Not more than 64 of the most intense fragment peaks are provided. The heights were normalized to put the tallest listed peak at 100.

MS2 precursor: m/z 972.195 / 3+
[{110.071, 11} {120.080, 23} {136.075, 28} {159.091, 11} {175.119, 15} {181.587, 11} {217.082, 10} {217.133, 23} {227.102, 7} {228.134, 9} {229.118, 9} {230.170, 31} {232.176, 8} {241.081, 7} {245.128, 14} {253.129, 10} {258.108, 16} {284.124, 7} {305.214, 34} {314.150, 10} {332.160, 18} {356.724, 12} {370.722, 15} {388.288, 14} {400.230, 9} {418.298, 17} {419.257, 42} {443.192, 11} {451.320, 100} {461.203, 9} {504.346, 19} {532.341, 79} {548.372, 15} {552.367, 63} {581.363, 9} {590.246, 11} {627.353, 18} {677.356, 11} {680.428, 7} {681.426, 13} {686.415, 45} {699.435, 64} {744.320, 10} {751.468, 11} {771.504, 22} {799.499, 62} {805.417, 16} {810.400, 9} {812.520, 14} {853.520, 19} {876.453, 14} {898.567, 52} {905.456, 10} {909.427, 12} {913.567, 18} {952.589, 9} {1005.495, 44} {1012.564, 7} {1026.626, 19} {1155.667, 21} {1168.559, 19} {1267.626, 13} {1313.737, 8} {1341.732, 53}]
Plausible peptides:
1) (+304.21)-NLPGLVQEGEPFSEEATLFTK(+304.21) - 99%
PTMs: a TMTpro tag on the N-terminus and a TMTpro tag on K21; Elemental formula: C120[13C]14H210N26[15N]4O41; Share of listed intensity explained: 65%; Bond coverage: 13 of 20; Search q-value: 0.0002; Protein match: Staphylococcal nuclease domain-containing protein 1 (Snd1, Q78PY7); Location: 566-586; Protein's organism: Mus musculus; Neutral mass: 2913.563 Da
Fragment ions:
120.080 → imm F
217.082 → int(SE)
217.133 → int(PF-CO)
227.102 → int(EP)
228.134 → int(VQ)
245.128 → int(PF)
258.108 → int(QE)
284.124 → int(GEP)
305.214 → cleaved tag
314.150 → int(PFS-H2O)
332.160 → int(PFS)
419.257 → b1
451.320 → y1
461.203 → int(EPFS)
504.346 → a2
532.341 → b2
552.367 → y2
590.246 → int(PFSEE)
681.426 → y3-H2O
686.415 → b4
699.435 → y3
771.504 → a5
799.499 → b5
812.520 → y4
898.567 → b6
913.567 → y5
1026.626 → b7
1155.667 → b8
1313.737 → a10
1341.732 → b10

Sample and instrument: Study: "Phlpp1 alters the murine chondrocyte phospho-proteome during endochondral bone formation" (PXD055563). The sample derives from Mus musculus. Digestion enzyme: trypsin. The instrument used was Orbitrap Fusion Lumos.